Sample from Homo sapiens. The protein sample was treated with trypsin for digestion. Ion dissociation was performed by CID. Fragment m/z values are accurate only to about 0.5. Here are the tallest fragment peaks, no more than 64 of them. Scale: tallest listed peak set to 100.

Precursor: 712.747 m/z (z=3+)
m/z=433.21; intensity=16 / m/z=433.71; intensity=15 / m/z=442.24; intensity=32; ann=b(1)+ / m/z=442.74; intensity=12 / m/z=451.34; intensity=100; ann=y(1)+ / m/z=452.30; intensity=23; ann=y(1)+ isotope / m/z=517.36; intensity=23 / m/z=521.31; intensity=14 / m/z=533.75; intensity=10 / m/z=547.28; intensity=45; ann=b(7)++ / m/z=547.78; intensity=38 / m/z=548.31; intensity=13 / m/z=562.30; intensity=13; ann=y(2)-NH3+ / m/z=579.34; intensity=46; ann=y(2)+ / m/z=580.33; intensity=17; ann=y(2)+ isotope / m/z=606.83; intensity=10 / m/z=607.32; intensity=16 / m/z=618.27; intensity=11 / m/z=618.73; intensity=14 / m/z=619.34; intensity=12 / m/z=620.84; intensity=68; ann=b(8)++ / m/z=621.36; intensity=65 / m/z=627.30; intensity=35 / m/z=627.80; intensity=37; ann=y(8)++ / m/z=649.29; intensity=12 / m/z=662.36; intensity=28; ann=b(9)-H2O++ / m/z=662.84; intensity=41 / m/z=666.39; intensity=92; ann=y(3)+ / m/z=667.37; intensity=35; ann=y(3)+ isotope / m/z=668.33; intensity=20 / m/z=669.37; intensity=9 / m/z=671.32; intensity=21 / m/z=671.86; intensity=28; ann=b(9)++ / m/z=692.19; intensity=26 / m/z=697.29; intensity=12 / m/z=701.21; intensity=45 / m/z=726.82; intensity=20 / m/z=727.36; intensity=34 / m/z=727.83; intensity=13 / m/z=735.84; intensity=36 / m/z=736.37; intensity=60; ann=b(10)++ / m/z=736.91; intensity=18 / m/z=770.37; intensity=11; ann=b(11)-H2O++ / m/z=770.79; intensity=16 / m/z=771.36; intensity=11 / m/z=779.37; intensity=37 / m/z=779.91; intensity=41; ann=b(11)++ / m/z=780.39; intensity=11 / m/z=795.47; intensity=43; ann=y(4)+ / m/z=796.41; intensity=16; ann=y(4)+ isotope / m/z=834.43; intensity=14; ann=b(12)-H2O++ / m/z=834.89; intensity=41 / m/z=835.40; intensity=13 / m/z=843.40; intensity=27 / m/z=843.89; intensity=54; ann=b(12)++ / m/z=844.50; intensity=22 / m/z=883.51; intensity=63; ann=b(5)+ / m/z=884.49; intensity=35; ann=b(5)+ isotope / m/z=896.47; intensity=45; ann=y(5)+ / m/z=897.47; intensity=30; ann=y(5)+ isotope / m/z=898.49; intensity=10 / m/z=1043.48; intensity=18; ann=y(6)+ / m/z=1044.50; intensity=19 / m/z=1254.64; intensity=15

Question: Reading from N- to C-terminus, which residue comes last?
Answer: K = lysine.

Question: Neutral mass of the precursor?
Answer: Using (m/z − 1.00728) × 3, the mass is 2135.219 Da.

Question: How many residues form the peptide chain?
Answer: 13 residues long.

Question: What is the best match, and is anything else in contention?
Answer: {"[TMTpro]-HLLSQPLFTESQK[TMTpro]": "99%"}

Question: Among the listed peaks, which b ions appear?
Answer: b1, b5, b7, b8, b9, b10, b11 and b12.

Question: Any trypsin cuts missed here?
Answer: There are none.

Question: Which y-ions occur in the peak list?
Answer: y1, y2, y3, y4, y5, y6 and y8.